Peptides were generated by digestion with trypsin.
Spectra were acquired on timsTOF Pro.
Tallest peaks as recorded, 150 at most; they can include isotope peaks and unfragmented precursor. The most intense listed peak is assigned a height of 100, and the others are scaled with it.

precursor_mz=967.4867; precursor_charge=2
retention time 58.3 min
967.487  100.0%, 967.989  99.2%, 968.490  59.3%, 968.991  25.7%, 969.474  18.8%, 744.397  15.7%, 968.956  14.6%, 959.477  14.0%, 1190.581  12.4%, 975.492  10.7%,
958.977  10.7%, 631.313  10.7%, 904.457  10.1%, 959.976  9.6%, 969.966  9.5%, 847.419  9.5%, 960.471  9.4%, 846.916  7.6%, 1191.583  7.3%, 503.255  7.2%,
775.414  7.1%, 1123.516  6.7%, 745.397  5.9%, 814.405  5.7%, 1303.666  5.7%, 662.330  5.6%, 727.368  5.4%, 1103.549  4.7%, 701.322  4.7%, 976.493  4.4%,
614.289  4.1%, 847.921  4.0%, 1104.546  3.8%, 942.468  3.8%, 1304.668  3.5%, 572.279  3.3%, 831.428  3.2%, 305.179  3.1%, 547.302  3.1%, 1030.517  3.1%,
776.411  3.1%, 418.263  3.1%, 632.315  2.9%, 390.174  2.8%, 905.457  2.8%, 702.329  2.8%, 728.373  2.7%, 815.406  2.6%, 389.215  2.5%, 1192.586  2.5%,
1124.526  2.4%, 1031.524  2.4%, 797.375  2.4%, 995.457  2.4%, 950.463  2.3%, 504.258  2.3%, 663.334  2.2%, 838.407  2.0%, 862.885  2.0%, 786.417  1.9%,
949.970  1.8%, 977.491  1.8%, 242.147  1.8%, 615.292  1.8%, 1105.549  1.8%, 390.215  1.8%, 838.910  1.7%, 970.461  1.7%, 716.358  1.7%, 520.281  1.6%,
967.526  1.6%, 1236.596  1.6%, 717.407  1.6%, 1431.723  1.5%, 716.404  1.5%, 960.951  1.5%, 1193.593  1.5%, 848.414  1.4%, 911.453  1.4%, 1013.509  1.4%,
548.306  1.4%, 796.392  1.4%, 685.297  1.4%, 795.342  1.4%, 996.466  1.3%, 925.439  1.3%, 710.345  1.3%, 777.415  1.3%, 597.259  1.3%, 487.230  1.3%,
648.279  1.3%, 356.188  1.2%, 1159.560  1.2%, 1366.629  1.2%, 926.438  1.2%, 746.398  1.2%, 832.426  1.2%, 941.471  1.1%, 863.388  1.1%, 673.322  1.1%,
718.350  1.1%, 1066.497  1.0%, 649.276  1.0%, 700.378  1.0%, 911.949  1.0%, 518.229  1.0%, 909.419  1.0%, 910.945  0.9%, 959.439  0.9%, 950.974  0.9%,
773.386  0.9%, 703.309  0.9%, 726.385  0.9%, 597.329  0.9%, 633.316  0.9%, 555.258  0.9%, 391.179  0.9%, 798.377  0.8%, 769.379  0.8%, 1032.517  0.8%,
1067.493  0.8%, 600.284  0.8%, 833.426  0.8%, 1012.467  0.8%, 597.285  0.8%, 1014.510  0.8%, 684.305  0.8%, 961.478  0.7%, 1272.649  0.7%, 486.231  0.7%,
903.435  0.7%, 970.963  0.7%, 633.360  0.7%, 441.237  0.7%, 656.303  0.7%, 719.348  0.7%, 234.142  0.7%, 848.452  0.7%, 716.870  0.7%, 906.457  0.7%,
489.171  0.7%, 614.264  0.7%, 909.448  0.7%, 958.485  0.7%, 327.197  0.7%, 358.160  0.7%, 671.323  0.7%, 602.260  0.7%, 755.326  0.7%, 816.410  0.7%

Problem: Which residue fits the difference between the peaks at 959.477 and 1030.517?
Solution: Spacing 71.040 -> alanine (A), residue mass 71.037.

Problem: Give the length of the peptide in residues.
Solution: The peptide has 17 residues.

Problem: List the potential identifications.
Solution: LQFNQLSQAELDELASK
Certainty: very strong, 99%

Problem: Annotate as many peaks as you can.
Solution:
m/z 234.14: y2
m/z 242.15: b2
m/z 305.18: y3
m/z 356.19: int(NQL)
m/z 358.16: int(ELD)
m/z 389.22: b3
m/z 390.17: int(QFN)
m/z 391.18: int(QFN) isotope
m/z 418.26: y4
m/z 486.23: b4-NH3
m/z 503.26: b4
m/z 504.26: b4 isotope
m/z 518.23: int(QFNQ)
m/z 547.30: y5
m/z 548.31: y5 isotope
m/z 614.29: b5-NH3
m/z 615.29: b5-NH3 isotope
m/z 631.31: b5
m/z 632.32: b5 isotope
m/z 633.32: b5 2nd isotope
m/z 662.33: y6
m/z 663.33: y6 isotope
m/z 716.36: y13²⁺
m/z 716.40: a6
m/z 726.39: b6-H2O
m/z 727.37: b6-NH3
m/z 728.37: b6-NH3 isotope
m/z 744.40: b6
m/z 745.40: b6 isotope
m/z 746.40: b6 2nd isotope
m/z 773.39: y14²⁺
m/z 775.41: y7
m/z 776.41: y7 isotope
m/z 777.42: y7 2nd isotope
m/z 814.41: b7-NH3
m/z 815.41: b7-NH3 isotope
m/z 816.41: b7-NH3 2nd isotope
m/z 831.43: b7
m/z 832.43: b7 isotope
m/z 833.43: b7 2nd isotope
m/z 838.41: y15-NH3²⁺
m/z 838.91: y15-NH3²⁺ isotope
m/z 846.92: y15²⁺
m/z 847.42: y15²⁺ isotope
m/z 847.92: y15²⁺ 2nd isotope
m/z 904.46: y8
m/z 905.46: y8 isotope
m/z 906.46: y8 2nd isotope
m/z 910.95: y16²⁺
m/z 911.45: y16²⁺ isotope
m/z 911.95: y16²⁺ 2nd isotope
m/z 941.47: b8-H2O
m/z 942.47: b8-NH3
m/z 958.49: prec-H2O²⁺
m/z 958.98: prec-NH3²⁺
m/z 959.48: b8
m/z 967.49: prec²⁺
m/z 967.99: prec²⁺ isotope
m/z 968.49: prec²⁺ 2nd isotope
m/z 968.99: prec²⁺ 3rd isotope
m/z 975.49: y9
m/z 976.49: y9 isotope
m/z 977.49: y9 2nd isotope
m/z 1013.51: b9-NH3
m/z 1014.51: b9-NH3 isotope
m/z 1030.52: b9
m/z 1031.52: b9 isotope
m/z 1103.55: y10
m/z 1104.55: y10 isotope
m/z 1105.55: y10 2nd isotope
m/z 1159.56: b10
m/z 1190.58: y11
m/z 1191.58: y11 isotope
m/z 1192.59: y11 2nd isotope
m/z 1193.59: y11 3rd isotope
m/z 1272.65: b11
m/z 1303.67: y12
m/z 1304.67: y12 isotope
m/z 1431.72: y13

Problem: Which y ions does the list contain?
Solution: y2, y3, y4, y5, y6, y7, y8, y9, y10, y11, y12, y13, y14, y15 and y16.

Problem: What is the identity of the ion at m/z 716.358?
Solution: m/z: 716.358 | Ion: y13²⁺ | Description: the last 13 residues (QLSQAELDELASK), charge 2+